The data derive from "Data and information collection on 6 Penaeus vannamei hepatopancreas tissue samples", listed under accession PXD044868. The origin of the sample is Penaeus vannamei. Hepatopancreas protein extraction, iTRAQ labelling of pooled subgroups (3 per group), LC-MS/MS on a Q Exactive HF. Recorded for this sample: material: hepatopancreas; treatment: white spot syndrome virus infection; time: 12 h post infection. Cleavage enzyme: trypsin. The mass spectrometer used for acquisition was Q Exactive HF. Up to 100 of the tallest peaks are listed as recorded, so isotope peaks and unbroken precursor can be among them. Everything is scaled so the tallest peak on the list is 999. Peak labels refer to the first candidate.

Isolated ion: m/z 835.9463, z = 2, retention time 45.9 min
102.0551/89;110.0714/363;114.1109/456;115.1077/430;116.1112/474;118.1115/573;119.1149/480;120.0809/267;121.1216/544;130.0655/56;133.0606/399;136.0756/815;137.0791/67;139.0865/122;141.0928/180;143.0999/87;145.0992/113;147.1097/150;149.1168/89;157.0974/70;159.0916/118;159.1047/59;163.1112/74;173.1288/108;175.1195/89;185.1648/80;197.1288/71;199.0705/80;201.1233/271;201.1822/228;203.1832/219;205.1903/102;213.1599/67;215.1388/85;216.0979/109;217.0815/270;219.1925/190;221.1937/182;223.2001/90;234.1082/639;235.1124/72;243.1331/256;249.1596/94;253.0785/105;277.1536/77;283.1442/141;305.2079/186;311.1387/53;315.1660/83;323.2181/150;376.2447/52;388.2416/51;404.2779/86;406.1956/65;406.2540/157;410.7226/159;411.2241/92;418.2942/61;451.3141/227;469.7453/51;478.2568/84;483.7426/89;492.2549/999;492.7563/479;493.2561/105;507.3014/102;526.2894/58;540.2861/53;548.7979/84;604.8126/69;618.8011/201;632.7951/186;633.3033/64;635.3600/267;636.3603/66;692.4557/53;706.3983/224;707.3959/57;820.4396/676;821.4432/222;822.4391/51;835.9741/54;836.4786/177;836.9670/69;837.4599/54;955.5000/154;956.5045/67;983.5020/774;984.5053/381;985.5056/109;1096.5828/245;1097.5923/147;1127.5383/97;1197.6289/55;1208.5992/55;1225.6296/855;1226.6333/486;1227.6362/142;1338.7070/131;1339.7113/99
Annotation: 102.0551: imm. E, 114.1109: reporter, 115.1077: reporter, 116.1112: reporter, 118.1115: reporter, 119.1149: reporter, 121.1216: reporter, 133.0606: y1, 136.0756: imm. Y, 137.0791: imm. Y isotope, 173.1288: internal VT-CO, 185.1648: internal IV-CO, 201.1233: internal VT, 213.1599: internal IV, 215.1388: internal LE-CO, 216.0979: y2-H2O, 217.0815: y2-NH3, 234.1082: y2, 235.1124: y2 isotope, 243.1331: internal LE, 249.1596: internal YL-CO, 277.1536: internal YL, 305.2079: whole tag, 315.1660: y3-H2O, 406.1956: internal YLE, 406.2540: b1, 507.3014: b2, 635.3600: b3, 636.3603: b3 isotope, 706.3983: b4, 707.3959: b4 isotope, 820.4396: b5, 821.4432: b5 isotope, 822.4391: b5 2nd isotope, 983.5020: b6, 984.5053: b6 isotope, 985.5056: b6 2nd isotope, 1096.5828: b7, 1097.5923: b7 isotope, 1197.6289: a8, 1208.5992: b8-NH3, 1225.6296: b8, 1226.6333: b8 isotope, 1227.6362: b8 2nd isotope, 1338.7070: b9, 1339.7113: b9 isotope
Candidate peptides:
1. (itraq8)-TTQANYLEIVTN, probability 99%
Mods: an iTRAQ 8-plex tag on the N-terminus
Calculated mass: 1669.8830 Da
Intensity explained: 62%
Bonds covered: 11 of 11
Organism: Penaeus vannamei
Observed mass: 1669.878 Da
Order not fixed by the main ion series: none